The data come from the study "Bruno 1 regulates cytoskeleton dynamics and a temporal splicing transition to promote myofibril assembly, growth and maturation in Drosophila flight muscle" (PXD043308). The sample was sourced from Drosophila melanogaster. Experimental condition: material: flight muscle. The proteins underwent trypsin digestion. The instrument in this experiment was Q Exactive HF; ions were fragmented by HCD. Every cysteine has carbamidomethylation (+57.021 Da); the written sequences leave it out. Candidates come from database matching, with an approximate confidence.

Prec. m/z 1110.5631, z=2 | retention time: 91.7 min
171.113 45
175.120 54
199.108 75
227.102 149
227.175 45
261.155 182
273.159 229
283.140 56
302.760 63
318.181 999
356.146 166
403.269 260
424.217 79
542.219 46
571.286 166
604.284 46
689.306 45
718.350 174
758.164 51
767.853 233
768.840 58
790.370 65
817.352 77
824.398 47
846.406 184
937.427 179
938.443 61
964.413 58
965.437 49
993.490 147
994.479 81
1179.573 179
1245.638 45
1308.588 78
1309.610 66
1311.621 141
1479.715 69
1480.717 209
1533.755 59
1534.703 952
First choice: VRLGFLPEEWFQFFYNK, 99%
Mods: none
Theoretical neutral mass: 2219.1204 Da
Share of listed intensity explained: 66%
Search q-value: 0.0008
From protein: ATP synthase subunit b, mitochondrial (ATPsynB, Q94516)
Residues: 44-60
Species: Drosophila melanogaster
Order not shown by the fragments: V1-F5, P7-E8, N16-K17
Peaks accounted for:
261.16: y2+
424.22: y3+
571.29: y4+
718.35: y5+
846.41: y6+
993.49: y7+
1179.57: y8+
1308.59: y9+
1534.70: y11+
767.85: y11++
824.40: y12++
171.11: LG internal
199.11: PE-CO internal
227.10: PE internal
318.18: LGF internal
356.15: PEE internal
817.35: PEEWFQ internal